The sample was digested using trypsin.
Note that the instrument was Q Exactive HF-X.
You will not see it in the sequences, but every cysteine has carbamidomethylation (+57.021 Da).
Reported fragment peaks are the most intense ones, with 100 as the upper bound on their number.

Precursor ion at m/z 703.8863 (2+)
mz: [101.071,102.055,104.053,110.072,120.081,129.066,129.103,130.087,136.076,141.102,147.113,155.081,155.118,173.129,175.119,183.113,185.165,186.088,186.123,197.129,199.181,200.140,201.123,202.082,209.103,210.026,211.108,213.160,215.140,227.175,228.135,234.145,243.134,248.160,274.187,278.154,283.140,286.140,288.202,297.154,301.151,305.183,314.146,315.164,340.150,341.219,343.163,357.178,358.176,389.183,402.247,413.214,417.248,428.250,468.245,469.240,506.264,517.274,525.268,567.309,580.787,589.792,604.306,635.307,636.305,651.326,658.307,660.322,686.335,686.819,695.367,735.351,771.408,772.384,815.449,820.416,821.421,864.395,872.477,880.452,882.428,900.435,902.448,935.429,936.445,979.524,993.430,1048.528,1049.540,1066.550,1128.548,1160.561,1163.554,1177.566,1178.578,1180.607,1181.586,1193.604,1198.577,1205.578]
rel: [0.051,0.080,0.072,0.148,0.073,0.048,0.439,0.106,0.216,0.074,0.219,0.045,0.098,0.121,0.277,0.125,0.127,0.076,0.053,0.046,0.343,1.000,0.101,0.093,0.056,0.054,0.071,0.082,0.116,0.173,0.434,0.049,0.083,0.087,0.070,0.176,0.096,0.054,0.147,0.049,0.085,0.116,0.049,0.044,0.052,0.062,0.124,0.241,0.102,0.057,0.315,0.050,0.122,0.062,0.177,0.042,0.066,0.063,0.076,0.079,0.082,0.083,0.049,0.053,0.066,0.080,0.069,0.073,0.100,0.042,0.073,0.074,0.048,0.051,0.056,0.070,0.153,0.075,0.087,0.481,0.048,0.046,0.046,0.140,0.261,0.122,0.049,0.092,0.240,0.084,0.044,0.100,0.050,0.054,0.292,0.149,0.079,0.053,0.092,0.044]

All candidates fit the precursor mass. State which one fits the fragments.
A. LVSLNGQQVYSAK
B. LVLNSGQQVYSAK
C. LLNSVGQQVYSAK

C.

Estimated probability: 99%
Assigned peaks: imm. Q (101.071), y1-H2O (129.103), y1-NH3 (130.087), imm. Y (136.076), y1 (147.113), a2 (199.181), y2-H2O (200.140), y2-NH3 (201.123), b2 (227.175), int. NSV-H2O (283.140), int. LNS-H2O (297.154), int. NSV (301.151), y3 (305.183), int. GQQ (314.146), int. LNS (315.164), b3 (341.219), int. VGQQ (413.214), b4 (428.250), y4 (468.245), y10-NH3++ (525.268), y5 (567.309), y6 (695.367), y8 (880.452), y9 (979.524), y10 (1066.550), y11 (1180.607)